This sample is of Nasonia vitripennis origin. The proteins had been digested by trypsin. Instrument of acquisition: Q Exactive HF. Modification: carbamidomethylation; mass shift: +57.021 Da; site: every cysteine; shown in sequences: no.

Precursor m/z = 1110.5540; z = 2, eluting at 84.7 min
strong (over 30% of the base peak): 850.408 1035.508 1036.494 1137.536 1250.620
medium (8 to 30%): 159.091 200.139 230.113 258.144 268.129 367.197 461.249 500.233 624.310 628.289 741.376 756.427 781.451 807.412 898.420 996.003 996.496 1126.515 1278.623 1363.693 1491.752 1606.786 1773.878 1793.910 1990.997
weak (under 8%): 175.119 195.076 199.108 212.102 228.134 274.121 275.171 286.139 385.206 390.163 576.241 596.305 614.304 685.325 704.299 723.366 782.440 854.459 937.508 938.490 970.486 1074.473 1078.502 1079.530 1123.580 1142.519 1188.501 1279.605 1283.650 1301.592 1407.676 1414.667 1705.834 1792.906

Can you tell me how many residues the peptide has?
18 residues long.

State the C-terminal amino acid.
It is lysine (K).

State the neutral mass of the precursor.
Neutral mass = 2 × (m/z − 1.00728) = 2219.093 Da.

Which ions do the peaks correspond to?
275.171 is y2; 461.249 is y3; 624.310 is y4; 850.408 is y6; 1036.494 is y7; 1137.536 is y8; 1250.620 is y9; 1363.693 is y10; 1491.752 is y11; 1606.786 is y12; 1705.834 is y13; 1792.906 is y14; 1990.997 is y16; 996.003 is y16++; 230.113 is b2; 614.304 is b6; 970.486 is b9; 258.144 is y2-NH3; 212.102 is b2-H2O; 596.305 is b6-H2O; 199.108 is int PT; 268.129 is int PTS-H2O; 286.139 is int PTS; 385.206 is int PTSV; 390.163 is int PEY; 500.233 is int PTSVD; 576.241 is int WPEY; 628.289 is int PTSVDQ; 704.299 is int PEYWQ; 159.091 is imm. W; 1793.910 is y14 isotope

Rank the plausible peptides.
TQPTSVDQILTWPEYWQK, probability 99%

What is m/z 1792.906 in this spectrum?
The ion at m/z 1792.906 is y14, corresponding to the last 14 residues (SVDQILTWPEYWQK), charge 1+.